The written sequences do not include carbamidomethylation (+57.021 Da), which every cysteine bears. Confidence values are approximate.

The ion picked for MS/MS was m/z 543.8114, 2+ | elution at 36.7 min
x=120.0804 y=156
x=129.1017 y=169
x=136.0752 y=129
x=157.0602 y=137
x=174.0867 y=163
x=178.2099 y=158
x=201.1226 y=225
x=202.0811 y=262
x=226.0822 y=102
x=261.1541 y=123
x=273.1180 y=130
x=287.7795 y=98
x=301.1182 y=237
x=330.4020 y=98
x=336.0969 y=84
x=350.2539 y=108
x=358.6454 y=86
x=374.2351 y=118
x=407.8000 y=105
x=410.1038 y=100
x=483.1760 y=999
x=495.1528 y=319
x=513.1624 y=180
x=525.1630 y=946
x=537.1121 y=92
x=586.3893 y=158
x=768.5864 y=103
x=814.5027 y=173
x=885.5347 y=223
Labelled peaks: 129.1017 = y1-H2O+ | 174.0867 = a2+ | 202.0811 = b2+ | 261.1541 = y2+ | 273.1180 = b3+ | 374.2351 = y3+ | 586.3893 = y5+ | 814.5027 = y7+ | 885.5347 = y8+
Proposed sequence: NSADLLVLNK (99%)
Formula: C47H83N13O16
Precursor mass error: +0.2 ppm
Matched intensity: 25%
Protein's organism: Mycolicibacterium smegmatis
Measured neutral mass: 1085.608 Da

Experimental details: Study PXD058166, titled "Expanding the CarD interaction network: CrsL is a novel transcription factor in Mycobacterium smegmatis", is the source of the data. Source organism: Mycolicibacterium smegmatis. Conditions of this sample: material: cells; genotype: CarD-FLAG; treatment: anhydrotetracycline induction; dose: 1 ng/mL anhydrotetracycline; time: stationary phase (24 h); medium: Middlebrook 7H9 with 0.2% glycerol and 0.05% Tween 80; extract: anti-FLAG immunoprecipitation eluate. The digesting enzyme was trypsin. How were the spectra acquired? On Orbitrap Fusion Lumos, using HCD.